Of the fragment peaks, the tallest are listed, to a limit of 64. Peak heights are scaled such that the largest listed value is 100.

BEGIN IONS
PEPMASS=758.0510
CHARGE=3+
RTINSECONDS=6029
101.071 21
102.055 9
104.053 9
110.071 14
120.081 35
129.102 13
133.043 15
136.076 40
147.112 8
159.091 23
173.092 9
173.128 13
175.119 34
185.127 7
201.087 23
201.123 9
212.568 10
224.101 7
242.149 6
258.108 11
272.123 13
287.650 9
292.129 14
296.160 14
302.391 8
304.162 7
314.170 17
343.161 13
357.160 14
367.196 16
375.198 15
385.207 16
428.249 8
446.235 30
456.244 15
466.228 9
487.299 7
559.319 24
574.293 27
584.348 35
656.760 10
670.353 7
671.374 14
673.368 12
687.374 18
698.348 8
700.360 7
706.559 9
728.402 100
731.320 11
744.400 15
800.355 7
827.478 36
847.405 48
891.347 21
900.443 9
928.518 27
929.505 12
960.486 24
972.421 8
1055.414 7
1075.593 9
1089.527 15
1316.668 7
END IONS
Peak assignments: {"175.119": "y_1", "487.299": "y_4", "584.348": "y_5", "671.374": "y_6", "728.402": "y_7", "827.478": "y_8", "928.518": "y_9", "1075.593": "y_10", "201.087": "b_2", "314.170": "b_3", "385.207": "b_4", "456.244": "b_5", "900.443": "y_18-NH3^2", "296.160": "b_3-H2O", "367.196": "b_4-H2O", "102.055": "a_1", "173.092": "a_2", "428.249": "a_5", "173.128": "internal TV-CO", "185.127": "internal AL", "201.123": "internal TV", "242.149": "internal QL", "292.129": "internal GSF", "357.160": "internal PMQ", "101.071": "imm(Q)", "104.053": "imm(M)", "120.081": "imm(F)"}
Putative peptide: EALAAPMQSGPGSFTVGSPAQLR
Est. probability: 99%
Alternative assignments: none in contention
Modifications: none; Calculated mass: 2271.1318 Da; Precursor error: -0.3 ppm; Explained intensity: 49%; Bond coverage: 12 of 22; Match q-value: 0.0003; From protein: Serine/threonine-protein kinase WNK2 (Wnk2, Q3UH66); Protein positions: 1644-1666; Organism: Mus musculus; Order taken from the database: E1-A2, P6-S13, A20-L22

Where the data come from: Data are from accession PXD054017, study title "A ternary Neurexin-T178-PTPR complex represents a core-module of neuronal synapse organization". Species listed for the study: Mus musculus and Rattus norvegicus. The sample: material: brain membrane fraction; treatment: none (input membranes); method: Q Exactive HF-X, HCD top25. Digested with trypsin. Fragment ions were generated by HCD.